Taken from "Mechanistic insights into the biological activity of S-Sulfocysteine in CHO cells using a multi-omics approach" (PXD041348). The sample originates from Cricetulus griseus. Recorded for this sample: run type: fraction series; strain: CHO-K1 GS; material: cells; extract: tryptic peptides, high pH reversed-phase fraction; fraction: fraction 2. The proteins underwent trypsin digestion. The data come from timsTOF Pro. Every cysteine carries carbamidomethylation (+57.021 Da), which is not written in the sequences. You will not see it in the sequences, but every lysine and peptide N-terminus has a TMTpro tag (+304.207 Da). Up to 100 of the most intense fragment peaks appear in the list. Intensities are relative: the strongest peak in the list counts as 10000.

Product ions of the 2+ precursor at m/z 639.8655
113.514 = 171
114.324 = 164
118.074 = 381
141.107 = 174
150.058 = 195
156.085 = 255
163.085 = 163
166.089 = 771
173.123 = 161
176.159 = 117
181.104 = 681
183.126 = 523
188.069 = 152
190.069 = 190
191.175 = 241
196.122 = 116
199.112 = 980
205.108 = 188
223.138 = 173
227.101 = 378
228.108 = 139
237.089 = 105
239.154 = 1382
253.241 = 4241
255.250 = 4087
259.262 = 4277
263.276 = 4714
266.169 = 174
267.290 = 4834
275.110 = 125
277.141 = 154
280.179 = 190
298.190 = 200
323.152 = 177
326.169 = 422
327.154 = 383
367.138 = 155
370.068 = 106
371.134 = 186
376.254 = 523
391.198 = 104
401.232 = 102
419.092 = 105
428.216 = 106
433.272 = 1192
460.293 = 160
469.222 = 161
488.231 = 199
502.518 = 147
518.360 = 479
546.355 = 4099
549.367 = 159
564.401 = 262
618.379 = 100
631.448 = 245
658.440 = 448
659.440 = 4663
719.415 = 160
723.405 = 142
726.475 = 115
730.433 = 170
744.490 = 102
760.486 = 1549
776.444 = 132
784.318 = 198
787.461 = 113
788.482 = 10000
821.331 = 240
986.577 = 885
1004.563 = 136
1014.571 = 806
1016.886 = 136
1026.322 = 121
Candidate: AGLLEPEVF
Match confidence: very high
Also possible: nothing close
Modified residues: only the fixed ones; Molecular formula: C54[13C]7H96N10[15N]2O17; Matched intensity: 42%; Organism: Cricetulus griseus; Measured neutral mass: 1277.716 Da; Specificity: one end was not made by the enzyme
Fragment annotation: {"y1": 166.09, "internal-PEV": 326.17, "b1": 376.25, "b2": 433.27, "a3": 518.36, "b3": 546.36, "a4": 631.45, "b4": 659.44, "a5": 760.49, "b5": 788.48, "a7": 986.58, "b7": 1014.57}